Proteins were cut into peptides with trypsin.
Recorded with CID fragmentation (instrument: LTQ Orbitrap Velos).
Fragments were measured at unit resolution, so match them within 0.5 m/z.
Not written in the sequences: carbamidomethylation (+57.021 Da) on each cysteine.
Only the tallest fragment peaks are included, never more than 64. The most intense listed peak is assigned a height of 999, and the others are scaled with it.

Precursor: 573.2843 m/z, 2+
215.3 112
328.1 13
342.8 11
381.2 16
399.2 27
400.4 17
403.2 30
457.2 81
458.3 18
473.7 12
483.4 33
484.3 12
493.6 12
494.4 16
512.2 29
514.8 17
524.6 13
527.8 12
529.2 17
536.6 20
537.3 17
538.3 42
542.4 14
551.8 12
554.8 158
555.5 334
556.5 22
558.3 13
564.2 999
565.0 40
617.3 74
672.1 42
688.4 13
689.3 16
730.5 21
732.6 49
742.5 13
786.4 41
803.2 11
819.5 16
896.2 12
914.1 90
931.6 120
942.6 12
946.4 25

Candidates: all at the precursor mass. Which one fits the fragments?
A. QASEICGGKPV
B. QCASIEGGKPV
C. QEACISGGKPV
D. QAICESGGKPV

QASEICGGKPV, choice A.

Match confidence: very high
Ions assigned: 215.3 y2 | 399.2 b4-17 | 457.2 y5 | 458.3 y5+i | 512.2 b5-17 | 564.2 p-18^2 | 617.3 y6 | 672.1 b6-17 | 730.5 y7 | 786.4 b8-17 | 931.6 b9 | 946.4 y9